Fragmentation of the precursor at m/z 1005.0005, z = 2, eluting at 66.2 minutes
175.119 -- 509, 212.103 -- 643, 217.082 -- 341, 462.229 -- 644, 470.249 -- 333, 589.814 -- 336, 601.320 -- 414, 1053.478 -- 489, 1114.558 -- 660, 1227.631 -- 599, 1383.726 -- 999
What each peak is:
175.119 y1
212.103 int. PN
470.249 y4
1114.558 y10
1227.631 y11
1383.726 y13
Peptide matches: {"EGDPNLGVIAETLTEHGTR": 0.90}
Chemical formula: C84H137N25O32
Mass error: +0.1 ppm
Matched intensity: 63%
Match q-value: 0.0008
Protein's organism: Escherichia coli
Observed mass: 2007.986 Da

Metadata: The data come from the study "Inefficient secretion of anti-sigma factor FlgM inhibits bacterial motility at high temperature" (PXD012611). Taxonomy: Escherichia coli. Sample conditions: run type: fraction series; material: cells; pool: peptides of all growth temperatures (37°C and 42°C); extract: high pH reversed-phase peptide fraction. The proteins underwent trypsin digestion. Instrument: Q Exactive.